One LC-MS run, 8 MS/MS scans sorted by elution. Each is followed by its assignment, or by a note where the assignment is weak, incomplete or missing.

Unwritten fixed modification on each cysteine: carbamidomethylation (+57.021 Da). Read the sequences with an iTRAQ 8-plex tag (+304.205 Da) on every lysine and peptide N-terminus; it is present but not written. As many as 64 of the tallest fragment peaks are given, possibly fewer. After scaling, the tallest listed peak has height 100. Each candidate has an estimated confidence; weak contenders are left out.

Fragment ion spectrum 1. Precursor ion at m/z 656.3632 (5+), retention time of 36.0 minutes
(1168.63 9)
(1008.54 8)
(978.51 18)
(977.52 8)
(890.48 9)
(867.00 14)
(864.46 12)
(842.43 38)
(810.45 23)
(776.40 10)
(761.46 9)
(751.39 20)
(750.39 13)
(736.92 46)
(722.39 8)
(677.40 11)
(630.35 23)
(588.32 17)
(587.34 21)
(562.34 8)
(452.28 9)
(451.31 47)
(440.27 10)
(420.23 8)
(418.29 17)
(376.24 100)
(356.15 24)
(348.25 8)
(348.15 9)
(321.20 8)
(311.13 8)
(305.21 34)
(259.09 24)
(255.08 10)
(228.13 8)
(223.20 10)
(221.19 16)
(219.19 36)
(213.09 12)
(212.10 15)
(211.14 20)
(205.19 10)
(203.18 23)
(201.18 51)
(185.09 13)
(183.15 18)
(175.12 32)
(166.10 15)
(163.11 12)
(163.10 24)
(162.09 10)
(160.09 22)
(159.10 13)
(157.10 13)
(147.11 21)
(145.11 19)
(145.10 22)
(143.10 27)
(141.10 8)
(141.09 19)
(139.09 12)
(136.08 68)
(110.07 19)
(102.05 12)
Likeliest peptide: APN[Deamidated]YLNPSGNPLIFPTKPDEVNIR via the M+2 peak
Confidence in the match: medium
Could also be: APNYLN[Deamidated]PSGNPLIFPTKPDEVNIR via the M+2 peak (very low)
Interpreted peaks (top candidate): imm. E (102.05); imm. Y (136.08); y1 (175.12); a1 (348.25); int(NPSG) (356.15); b1 (376.24); b3 (588.32); y5 (630.35); y10++ (736.92); b4 (751.39); y11++ (810.45); y7 (842.43); b5 (864.46); y12++ (867.00); b6 (978.51)

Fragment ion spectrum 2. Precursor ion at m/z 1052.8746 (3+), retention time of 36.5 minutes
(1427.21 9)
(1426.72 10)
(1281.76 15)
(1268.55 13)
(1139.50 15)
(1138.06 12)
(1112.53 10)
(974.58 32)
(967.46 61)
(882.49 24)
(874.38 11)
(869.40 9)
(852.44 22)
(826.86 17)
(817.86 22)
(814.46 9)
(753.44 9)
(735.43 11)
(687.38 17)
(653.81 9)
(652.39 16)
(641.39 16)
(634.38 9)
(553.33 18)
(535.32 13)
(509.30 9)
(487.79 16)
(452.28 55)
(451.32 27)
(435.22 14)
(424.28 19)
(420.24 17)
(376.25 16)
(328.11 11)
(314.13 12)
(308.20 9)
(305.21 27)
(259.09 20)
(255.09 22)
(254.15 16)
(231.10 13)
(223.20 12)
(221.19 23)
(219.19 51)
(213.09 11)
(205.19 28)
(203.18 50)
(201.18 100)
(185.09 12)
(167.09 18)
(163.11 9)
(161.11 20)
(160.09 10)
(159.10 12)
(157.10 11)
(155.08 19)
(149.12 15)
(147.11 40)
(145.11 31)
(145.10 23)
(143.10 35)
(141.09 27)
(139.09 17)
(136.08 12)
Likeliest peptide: FTVTEPSKEFIEGDDRFNPGVY via the M+1 peak
Confidence in the match: medium
Interpreted peaks: imm. Y (136.08); int(PGV) (254.15); int(EPS) (314.13); a1 (424.28); y4 (435.22); b1 (452.28); b2-H2O (535.32); b2 (553.33); b3-H2O (634.38); b3 (652.39); b4-H2O (735.43); b4 (753.44); b9++ (814.46); y7 (852.44); b5 (882.49); y8 (967.46); y10 (1139.50); y11 (1268.55)

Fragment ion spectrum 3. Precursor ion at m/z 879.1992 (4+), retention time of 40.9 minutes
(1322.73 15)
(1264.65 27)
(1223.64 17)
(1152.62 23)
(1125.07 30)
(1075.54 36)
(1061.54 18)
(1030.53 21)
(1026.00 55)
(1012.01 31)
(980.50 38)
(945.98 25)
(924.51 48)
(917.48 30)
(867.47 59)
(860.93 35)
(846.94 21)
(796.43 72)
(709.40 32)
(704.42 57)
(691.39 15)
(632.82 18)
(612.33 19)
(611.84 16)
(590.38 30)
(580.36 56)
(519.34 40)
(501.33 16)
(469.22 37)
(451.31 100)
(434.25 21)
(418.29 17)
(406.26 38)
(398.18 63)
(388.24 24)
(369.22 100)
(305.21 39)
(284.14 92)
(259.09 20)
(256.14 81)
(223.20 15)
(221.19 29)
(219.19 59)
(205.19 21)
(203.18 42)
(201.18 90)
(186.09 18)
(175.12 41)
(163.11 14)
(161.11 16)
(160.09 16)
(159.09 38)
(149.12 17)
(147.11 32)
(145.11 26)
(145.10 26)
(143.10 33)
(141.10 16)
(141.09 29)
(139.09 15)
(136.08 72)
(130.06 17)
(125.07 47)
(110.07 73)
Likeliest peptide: TLANYGIN[Deamidated]AVCTHLGCVVPWNASEEK via the M+1 peak
Confidence in the match: fairly high
Molecular formula: C140[13C]14H242N40[15N]2O47S2
Calculated monoisotopic mass: 3511.7689 Da
Backbone bonds with an ion: 19 of 25
Interpreted peaks: imm. H (110.07); imm. Y (136.08); imm. W (159.09); int(AN) (186.09); int(PW-CO) (256.14); int(EE) (259.09); int(PW) (284.14); int(PWN) (398.18); b1 (406.26); y1 (451.31); int(PWNA) (469.22); b2-H2O (501.33); b2 (519.34); y2 (580.36); b3 (590.38); y8++ (632.82); y3-H2O (691.39); b4 (704.42); y3 (709.40); y4 (796.43); b13++ (860.93); b5 (867.47); b14++ (917.48); b6 (924.51); b15++ (945.98); b16++ (1026.00); b17++ (1075.54); b18++ (1125.07); b8 (1152.62); b9 (1223.64); y8 (1264.65); b10 (1322.73)

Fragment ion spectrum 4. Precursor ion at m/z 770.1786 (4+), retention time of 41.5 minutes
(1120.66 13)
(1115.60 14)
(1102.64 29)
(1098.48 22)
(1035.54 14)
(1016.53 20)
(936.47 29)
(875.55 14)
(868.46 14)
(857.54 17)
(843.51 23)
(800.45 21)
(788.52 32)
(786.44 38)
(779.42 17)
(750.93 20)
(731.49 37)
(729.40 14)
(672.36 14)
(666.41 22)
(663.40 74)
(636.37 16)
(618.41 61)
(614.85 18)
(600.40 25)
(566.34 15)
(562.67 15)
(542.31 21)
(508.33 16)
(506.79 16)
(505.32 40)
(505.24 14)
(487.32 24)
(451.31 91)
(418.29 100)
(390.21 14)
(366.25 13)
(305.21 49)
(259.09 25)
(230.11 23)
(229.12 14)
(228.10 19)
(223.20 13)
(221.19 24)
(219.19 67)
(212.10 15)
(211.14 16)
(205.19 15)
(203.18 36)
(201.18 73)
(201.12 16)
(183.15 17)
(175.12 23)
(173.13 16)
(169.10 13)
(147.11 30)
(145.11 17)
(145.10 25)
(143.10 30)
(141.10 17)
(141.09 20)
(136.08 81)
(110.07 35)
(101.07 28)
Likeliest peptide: ISILGSTGSIGTQTLDIVTDHPDK via the M+1 peak
Confidence in the match: fairly high
Molecular formula: C120[13C]14H226N34[15N]2O45
Calculated monoisotopic mass: 3075.6913 Da
Backbone bonds with an ion: 16 of 23
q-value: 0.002
Interpreted peaks: imm. Q (101.07); imm. H (110.07); int(SI-CO) (173.13); int(SI) (201.12); int(TQ-H2O) (212.10); int(LD) (229.12); int(TQ) (230.11); whole tag (305.21); b1 (418.29); y1 (451.31); b2-H2O (487.32); b2 (505.32); y2 (566.34); b3-H2O (600.40); y8++ (614.85); b3 (618.41); y3 (663.40); y9++ (672.36); b4 (731.49); y11++ (779.42); b5 (788.52); y4 (800.45); b6-H2O (857.54); b6 (875.55); y6 (1016.53); b9-H2O (1102.64); y7 (1115.60); b9 (1120.66)

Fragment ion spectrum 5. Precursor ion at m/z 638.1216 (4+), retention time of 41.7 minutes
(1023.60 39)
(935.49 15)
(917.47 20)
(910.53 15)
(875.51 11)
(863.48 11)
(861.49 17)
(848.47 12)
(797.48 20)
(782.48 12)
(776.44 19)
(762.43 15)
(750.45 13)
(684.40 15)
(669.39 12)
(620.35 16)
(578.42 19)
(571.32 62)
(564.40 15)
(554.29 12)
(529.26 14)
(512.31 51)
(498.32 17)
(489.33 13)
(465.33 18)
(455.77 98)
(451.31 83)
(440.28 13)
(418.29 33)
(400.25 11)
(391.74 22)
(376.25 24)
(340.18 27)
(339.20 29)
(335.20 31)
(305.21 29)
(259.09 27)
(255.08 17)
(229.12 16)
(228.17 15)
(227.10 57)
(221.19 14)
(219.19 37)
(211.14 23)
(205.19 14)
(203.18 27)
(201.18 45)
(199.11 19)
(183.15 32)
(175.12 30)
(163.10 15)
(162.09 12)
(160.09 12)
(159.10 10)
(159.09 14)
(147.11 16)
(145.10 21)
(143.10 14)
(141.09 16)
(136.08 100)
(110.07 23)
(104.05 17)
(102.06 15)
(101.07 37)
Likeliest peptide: IGHGIQIPLQYPELLPEVAR via the M+2 peak
Confidence in the match: high
Molecular formula: C111[13C]7H191N30[15N]O31
Calculated monoisotopic mass: 2546.4527 Da
Backbone bonds with an ion: 10 of 19
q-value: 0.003
Interpreted peaks: imm. Q (101.07); imm. E (102.06); imm. H (110.07); imm. Y (136.08); y1 (175.12); y4-NH3++ (229.12); whole tag (305.21); b4++ (335.20); int(QIP) (339.20); int(PEL) (340.18); b5++ (391.74); b1 (418.29); b6++ (455.77); b7++ (512.31); y5-NH3 (554.29); y5 (571.32); b4 (669.39); y6 (684.40); b5 (782.48); y7 (797.48); b6 (910.53); y9 (1023.60)

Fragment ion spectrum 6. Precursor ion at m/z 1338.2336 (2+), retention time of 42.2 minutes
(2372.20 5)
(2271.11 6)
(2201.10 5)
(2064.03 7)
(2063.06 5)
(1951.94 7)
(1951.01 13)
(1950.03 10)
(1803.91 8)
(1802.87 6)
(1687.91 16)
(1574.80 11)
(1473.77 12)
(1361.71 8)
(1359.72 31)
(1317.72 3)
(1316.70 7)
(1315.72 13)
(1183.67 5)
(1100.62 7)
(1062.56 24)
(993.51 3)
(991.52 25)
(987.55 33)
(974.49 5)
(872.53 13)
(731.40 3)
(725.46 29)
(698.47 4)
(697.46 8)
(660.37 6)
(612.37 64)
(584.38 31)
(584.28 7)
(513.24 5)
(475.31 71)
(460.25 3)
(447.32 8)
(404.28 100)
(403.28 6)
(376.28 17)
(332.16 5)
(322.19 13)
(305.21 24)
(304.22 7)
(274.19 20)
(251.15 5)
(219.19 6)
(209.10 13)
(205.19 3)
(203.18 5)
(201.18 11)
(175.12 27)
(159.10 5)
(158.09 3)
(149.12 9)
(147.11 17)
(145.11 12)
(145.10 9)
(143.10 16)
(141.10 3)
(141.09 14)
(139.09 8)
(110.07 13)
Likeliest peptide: VAHLFDLTNPTVAPYASLGEVR via the M+1 peak
Confidence in the match: high
Molecular formula: C115[13C]7H192N31[15N]O35
Calculated monoisotopic mass: 2673.4433 Da
Backbone bonds with an ion: 16 of 21
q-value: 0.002
Interpreted peaks: imm. H (110.07); y1-NH3 (158.09); y1 (175.12); int(AH) (209.10); int(HL) (251.15); y2 (274.19); int(AHL) (322.19); int(APY) (332.16); a1 (376.28); b1 (404.28); a2 (447.32); y4 (460.25); b2 (475.31); int(HLFD) (513.24); a3 (584.38); b3 (612.37); y6 (660.37); a4 (697.46); b4 (725.46); y7 (731.40); b5 (872.53); y9-NH3 (974.49); b6 (987.55); y9 (991.52); y10 (1062.56); b7 (1100.62); b8-H2O (1183.67); b9 (1315.72); y13 (1359.72); y14 (1473.77); y15 (1574.80); y16 (1687.91); y19 (2063.06)

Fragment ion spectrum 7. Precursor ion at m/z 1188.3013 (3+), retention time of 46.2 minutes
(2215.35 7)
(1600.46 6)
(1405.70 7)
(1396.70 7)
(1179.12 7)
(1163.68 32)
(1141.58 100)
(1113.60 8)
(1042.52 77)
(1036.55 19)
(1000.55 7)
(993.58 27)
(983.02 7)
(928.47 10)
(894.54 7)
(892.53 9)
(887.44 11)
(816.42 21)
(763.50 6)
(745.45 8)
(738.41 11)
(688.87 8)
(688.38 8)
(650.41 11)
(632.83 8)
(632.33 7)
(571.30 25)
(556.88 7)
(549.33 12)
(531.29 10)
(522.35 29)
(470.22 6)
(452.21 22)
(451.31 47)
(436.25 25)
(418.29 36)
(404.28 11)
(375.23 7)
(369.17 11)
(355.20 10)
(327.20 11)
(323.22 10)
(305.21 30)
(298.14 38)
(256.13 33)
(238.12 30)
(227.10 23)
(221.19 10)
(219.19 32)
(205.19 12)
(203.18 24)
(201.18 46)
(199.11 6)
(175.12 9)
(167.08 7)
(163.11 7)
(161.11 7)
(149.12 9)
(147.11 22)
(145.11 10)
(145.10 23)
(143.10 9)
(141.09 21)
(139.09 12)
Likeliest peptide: LMSYENVPSAVFSTPEAATVGLTELQAK via the M+1 peak
Confidence in the match: fairly high
Molecular formula: C145[13C]14H257N37[15N]2O50S
Calculated monoisotopic mass: 3560.8898 Da
Backbone bonds with an ion: 13 of 27
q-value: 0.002
Interpreted peaks: int(PSA-H2O) (238.12); int(PSA) (256.13); int(PEA) (298.14); int(VPSA) (355.20); int(PEAA) (369.17); b1 (418.29); y1 (451.31); int(PEAAT) (470.22); y2 (522.35); b2 (549.33); y3 (650.41); y4 (763.50); y5 (892.53); b5 (928.47); y6 (993.58); b6 (1042.52); b7 (1141.58); y8 (1163.68); b10 (1396.70)

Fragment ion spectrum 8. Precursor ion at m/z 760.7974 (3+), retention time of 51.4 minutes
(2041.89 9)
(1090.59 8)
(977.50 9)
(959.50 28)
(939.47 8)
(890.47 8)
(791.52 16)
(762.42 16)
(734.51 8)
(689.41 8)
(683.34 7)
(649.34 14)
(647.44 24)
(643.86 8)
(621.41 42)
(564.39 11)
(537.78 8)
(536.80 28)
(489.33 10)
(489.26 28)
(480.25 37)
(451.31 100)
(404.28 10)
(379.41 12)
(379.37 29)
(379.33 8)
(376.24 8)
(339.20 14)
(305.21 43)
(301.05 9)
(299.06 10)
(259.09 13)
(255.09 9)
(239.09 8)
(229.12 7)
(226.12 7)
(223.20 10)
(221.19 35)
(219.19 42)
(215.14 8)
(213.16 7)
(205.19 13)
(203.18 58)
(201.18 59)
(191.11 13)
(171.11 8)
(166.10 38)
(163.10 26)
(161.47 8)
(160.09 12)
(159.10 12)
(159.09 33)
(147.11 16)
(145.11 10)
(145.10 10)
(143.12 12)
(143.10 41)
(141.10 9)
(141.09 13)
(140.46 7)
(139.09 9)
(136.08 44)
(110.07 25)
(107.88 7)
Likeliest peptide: NTEIQSLITALGLGIK via the M+1 peak
Confidence in the match: high
Molecular formula: C88[13C]14H179N25[15N]2O30
Calculated monoisotopic mass: 2278.3722 Da
Backbone bonds with an ion: 10 of 15
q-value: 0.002
Interpreted peaks: whole tag (305.21); y1 (451.31); y2 (564.39); y3 (621.41); b3 (649.34); y4 (734.51); b4 (762.42); y5 (791.52); b5 (890.47); b6-H2O (959.50); b6 (977.50); b7 (1090.59)

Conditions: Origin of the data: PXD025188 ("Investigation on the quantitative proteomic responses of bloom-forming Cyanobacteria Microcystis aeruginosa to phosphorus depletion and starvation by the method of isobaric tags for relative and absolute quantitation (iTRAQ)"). Sample species: Microcystis aeruginosa. The study asks how phosphorus limitation changes the proteome of the bloom-forming cyanobacterium Microcystis aeruginosa FACHB-905 and its microcystin production. Cultures were grown for 7 days at 5.4, 0.054 or 0 mg/L phosphorus, and biological replicates were combined in one 8-plex iTRAQ experiment. The runs are the 15 SCX fractions of that single labelled mixture. Sample details: strain: FACHB-905; material: cells; medium: BG-11 with varied phosphorus; time: 7 days; mixed conditions: phosphorus 5.4 mg/L (2 replicates), 0.054 mg/L (3 replicates), 0 mg/L (3 replicates); fraction: SCX fraction 9. Cleavage enzyme: trypsin. How were the spectra acquired? On Q Exactive HF, using HCD.